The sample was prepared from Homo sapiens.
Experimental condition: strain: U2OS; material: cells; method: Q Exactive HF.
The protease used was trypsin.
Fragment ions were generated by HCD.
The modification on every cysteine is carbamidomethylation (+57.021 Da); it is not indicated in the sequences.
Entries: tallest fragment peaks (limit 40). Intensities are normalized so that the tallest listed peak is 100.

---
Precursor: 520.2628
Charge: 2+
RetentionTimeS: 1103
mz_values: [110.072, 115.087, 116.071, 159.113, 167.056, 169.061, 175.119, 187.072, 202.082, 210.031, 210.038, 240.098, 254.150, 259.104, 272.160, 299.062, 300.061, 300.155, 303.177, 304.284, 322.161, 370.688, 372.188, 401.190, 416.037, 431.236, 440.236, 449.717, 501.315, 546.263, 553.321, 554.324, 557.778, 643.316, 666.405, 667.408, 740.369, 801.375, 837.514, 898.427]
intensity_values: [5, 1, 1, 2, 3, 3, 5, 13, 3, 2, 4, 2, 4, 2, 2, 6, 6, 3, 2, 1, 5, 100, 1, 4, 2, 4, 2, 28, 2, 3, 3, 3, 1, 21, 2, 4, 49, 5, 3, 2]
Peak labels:
- b2-H2O, 169.061
- y1, 175.119
- b2, 187.072
- a3, 272.160
- b3, 300.155
- y2, 303.177
- y5 2+, 322.161
- y6 2+, 370.688
- y3, 431.236
- y4, 546.263
- y5, 643.316
- y6, 740.369
Assignment: EGIPPDQQR
Estimated probability: 90%
Other contenders: n/a
Chemical formula: C43H70N14O16 | Mass error: +1.6 ppm | Intensity explained: 67% | Neutral mass: 1038.511 Da